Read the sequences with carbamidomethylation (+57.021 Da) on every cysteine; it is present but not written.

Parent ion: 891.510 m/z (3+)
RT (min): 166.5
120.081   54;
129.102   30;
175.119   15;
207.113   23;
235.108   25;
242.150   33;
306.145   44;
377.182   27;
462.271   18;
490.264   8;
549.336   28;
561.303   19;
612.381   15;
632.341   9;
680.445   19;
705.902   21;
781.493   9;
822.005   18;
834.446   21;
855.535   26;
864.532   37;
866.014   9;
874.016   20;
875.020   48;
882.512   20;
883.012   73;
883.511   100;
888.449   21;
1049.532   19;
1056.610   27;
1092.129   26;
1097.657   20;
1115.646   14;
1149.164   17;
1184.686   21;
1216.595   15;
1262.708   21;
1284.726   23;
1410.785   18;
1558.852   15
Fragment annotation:
- 1097.657: y(10)
- 549.336: y(10) 2+
- 1410.785: y(13) +PDT
- 705.902: y(13) 2+
- 1056.610: y(19) 2+
- 1092.129: y(20) 2+ +A
- 235.108: b(2) +AY
- 306.145: b(3) +A
- 377.182: b(4) +A
- 490.264: b(5) +L
- 561.303: b(6) +A
- 632.341: b(7) +A
- 1115.646: b(11)
- 1262.708: b(12) +F
- 129.102: y(1)-H2O
- 207.113: a(2)
- 462.271: a(5)
- 120.081: imm(F)
Best match: AYAALAALEKLFPDTPLALDANKKK [0.90]
Mods: none
Formula: C124H202N30O35
Explained intensity: 42%
Cleavages seen: 9 of 24
Protein match: Interleukin enhancer-binding factor 3 (ILF3, Q12906)
Organism: Homo sapiens

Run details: Taxonomy: Homo sapiens. Experimental condition: strain: K562; material: cytoplasmic fraction; extract: total protein; method: nanoLC-MS/MS Q Exactive Plus, data-dependent; fraction: unfractionated. Protease for the digest: trypsin. Fragment ions were generated by HCD.